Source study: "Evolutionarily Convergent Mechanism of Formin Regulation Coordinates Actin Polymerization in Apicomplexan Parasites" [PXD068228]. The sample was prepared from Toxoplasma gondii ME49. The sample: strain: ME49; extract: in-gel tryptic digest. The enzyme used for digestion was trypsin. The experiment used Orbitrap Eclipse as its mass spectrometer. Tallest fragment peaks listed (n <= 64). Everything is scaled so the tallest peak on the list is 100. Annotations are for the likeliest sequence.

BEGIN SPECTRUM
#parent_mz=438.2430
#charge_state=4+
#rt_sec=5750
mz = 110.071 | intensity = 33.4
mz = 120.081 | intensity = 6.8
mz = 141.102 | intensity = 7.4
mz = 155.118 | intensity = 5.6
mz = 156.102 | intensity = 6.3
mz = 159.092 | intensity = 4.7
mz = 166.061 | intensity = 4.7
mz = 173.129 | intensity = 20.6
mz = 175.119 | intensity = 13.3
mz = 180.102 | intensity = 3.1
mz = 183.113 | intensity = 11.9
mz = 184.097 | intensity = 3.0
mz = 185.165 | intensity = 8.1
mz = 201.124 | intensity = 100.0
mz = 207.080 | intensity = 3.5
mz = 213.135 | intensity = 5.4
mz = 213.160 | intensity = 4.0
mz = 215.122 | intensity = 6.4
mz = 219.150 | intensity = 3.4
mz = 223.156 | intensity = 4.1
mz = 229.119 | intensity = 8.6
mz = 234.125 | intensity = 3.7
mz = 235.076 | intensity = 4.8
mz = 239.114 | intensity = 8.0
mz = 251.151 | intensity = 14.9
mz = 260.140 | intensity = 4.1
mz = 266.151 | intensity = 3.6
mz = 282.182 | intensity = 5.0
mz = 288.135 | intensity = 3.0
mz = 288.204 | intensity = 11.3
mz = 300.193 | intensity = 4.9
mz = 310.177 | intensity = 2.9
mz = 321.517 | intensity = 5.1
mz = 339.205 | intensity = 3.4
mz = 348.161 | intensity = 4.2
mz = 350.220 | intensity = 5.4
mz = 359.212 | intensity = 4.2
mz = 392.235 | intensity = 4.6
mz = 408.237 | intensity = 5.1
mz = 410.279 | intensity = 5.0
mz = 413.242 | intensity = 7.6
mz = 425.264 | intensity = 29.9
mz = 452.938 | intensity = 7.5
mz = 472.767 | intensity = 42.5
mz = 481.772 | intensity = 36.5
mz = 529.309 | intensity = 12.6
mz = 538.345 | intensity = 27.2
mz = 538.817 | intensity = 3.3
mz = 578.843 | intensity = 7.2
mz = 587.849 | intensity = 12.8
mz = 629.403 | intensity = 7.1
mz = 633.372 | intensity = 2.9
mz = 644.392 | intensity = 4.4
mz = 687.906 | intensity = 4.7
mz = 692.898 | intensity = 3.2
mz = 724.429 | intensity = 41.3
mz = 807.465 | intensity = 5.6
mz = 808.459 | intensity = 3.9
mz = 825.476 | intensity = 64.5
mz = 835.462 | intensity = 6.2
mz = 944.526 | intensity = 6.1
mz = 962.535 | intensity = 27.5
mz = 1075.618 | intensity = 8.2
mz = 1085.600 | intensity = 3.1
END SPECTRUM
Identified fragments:
ion	m/z
y_1 +R	175.119
y_2 +I	288.204
y_3 +H	425.264
y_3(2+)	213.135
y_4 +I	538.345
y_5 +W	724.429
y_6 +T	825.476
y_6(2+)	413.242
y_7 +H	962.535
y_7(2+)	481.772
y_7(3+)	321.517
y_8 +I	1075.618
y_8(3+)	359.212
y_9(2+) +V	587.849
y_9(3+)	392.235
y_10(2+) +L	644.392
y_11(2+) +S	687.906
b_2 +DL	229.119
y_3-NH3	408.237
y_6-H2O	807.465
y_7-H2O	944.526
y_7-H2O(2+)	472.767
y_8-H2O(2+)	529.309
y_9-H2O(2+)	578.843
a_2	201.124
a_3	348.161
int(LV-CO)	185.165
int(M[Oxidation]S-CO)	207.080
int(LV)	213.160
int(IH-CO)	223.156
int(M[Oxidation]S)	235.076
int(HT)	239.114
int(IH)	251.151
int(TW-CO)	260.140
int(SLV-H2O)	282.182
int(TW)	288.135
int(SLV)	300.193
int(VIH)	350.220
immonium H	110.071
immonium W	159.092
Suggested sequence: DLM[Oxidation]SLVIHTWIHIR
ID confidence: 99%
PTMs: oxidation on M3
Elemental formula: C80H128N22O20S
Precursor mass error: +1.9 ppm
Intensity explained: 82%
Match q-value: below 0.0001
Protein: Rhoptry neck protein RON5 (RON5, S8ERS3)
Protein positions: 921-934
Taxon: Toxoplasma gondii
Observed mass: 1748.943 Da
Order not fixed by the main ion series: D1-L2